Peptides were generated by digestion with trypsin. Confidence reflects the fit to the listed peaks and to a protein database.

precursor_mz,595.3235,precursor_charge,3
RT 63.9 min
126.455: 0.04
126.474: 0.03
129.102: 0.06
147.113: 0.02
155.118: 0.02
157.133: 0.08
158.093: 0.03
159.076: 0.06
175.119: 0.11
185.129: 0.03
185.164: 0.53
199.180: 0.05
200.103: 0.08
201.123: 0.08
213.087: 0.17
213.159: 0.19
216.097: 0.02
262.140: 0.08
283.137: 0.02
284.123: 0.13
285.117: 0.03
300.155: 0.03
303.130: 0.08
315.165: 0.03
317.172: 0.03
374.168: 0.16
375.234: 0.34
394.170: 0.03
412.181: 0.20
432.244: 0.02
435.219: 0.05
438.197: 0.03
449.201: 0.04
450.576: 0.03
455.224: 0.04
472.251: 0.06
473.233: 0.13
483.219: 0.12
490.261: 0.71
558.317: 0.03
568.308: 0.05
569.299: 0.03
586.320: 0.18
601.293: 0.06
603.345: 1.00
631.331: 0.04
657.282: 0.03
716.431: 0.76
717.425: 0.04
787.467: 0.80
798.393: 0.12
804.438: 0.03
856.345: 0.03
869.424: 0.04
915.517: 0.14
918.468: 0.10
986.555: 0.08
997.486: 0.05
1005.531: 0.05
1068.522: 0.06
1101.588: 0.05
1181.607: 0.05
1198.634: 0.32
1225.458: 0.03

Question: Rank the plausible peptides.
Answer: VISTNAPDAQALIDTVR
Probability: 99%
Could also be: n/a

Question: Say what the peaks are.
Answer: 157.133 is int(AL-CO); 158.093 is y1-NH3; 175.119 is y1; 185.129 is int(AL); 185.164 is a2; 200.103 is int(AQ); 201.123 is int(IS); 213.087 is int(PD); 213.159 is b2; 216.097 is int(TN); 283.137 is int(NAP); 284.123 is int(APD); 285.117 is int(STN-H2O); 303.130 is int(STN); 374.168 is int(STNA); 375.234 is y3; 412.181 is int(PDAQ); 472.251 is y4-H2O; 473.233 is y4-NH3; 483.219 is int(PDAQA); 490.261 is y4; 568.308 is b6-H2O; 569.299 is b6-NH3; 586.320 is b6; 603.345 is y5; 716.431 is y6; 787.467 is y7; 798.393 is b8; 869.424 is b9; 915.517 is y8; 986.555 is y9; 997.486 is b10; 1068.522 is b11; 1101.588 is y10; 1181.607 is b12; 1198.634 is y11

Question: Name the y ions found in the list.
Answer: y1, y3, y4, y5, y6, y7, y8, y9, y10 and y11.